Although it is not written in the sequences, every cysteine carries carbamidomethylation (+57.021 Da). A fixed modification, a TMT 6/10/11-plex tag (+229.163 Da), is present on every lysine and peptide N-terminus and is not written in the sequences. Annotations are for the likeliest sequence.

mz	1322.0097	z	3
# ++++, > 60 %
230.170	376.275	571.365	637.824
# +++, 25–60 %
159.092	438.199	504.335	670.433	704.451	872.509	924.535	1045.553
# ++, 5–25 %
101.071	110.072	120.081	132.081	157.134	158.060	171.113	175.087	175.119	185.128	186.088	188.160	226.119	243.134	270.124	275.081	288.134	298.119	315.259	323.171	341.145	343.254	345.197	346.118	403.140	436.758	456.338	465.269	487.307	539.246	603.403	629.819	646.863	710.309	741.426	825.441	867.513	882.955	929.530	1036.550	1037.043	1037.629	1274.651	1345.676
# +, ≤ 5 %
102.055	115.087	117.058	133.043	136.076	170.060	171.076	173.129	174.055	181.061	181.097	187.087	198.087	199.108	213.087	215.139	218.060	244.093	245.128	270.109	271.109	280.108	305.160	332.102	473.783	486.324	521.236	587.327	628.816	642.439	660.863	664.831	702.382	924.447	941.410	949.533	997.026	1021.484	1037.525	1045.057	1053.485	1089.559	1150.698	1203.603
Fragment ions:
- 376.275: y1 +K
- 504.335: y2 +Q
- 603.403: y3 +V
- 704.451: y4 +T
- 867.513: y5 +Y
- 924.535: y6 +G
- 1037.629: y7 +L
- 1150.698: y8 +L
- 997.026: y16^2
- 1045.553: y17^2 +P
- 343.254: b1 +L
- 456.338: b2 +L
- 571.365: b3 +D
- 670.433: b4 +V
- 872.509: b5 +W(ox)
- 929.530: b6 +G
- 1089.559: b7 +C
- 1203.603: b8 +N
- 1274.651: b9 +A
- 1345.676: b10 +A
- 486.324: y2-H2O
- 487.307: y2-NH3
- 1036.550: y17-H2O^2
- 1037.043: y17-NH3^2
- 315.259: a1
- 642.439: a4
- 157.134: internal AL-CO
- 171.113: internal LG
- 181.097: internal TP-H2O
- 185.128: internal AL
- 186.088: internal NA
- 199.108: internal TP
- 215.139: internal LE-CO
- 218.060: internal GC
- 226.119: internal PQ
- 243.134: internal LE
- 244.093: internal QD
- 270.124: internal WT-H2O
- 275.081: internal CN
- 288.134: internal WT
- 323.171: internal PPQ
- 332.102: internal GCN
- 341.145: internal PQD
- 346.118: internal CNA
- 403.140: internal GCNA
- 438.199: internal PPQD
- 539.246: internal PPQDT
- 101.071: immonium Q
- 102.055: immonium E
- 133.043: immonium C(cam)
- 136.076: immonium Y
- 159.092: immonium W
- 230.170: whole tag
Suggested sequence: LLDVW(ox)GCNAALEWTPPQDTGNTELLGYTVQK
Confidence: probable
Alternative assignments: none close
Modifications: oxidation on W5
Molecular formula: C172[13C]8H277N41[15N]2O55S
Intensity explained: 70%
Bonds covered: 20 of 30
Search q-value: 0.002
Source protein: Myosin-binding protein H (Mybph, P70402)
Taxon: Mus musculus
Stretches of unproven order: L11-T14, P16-E23

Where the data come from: The sample is from Mus musculus. Proteins were proteolysed with trypsin. MS/MS on Q Exactive, fragmentation by HCD.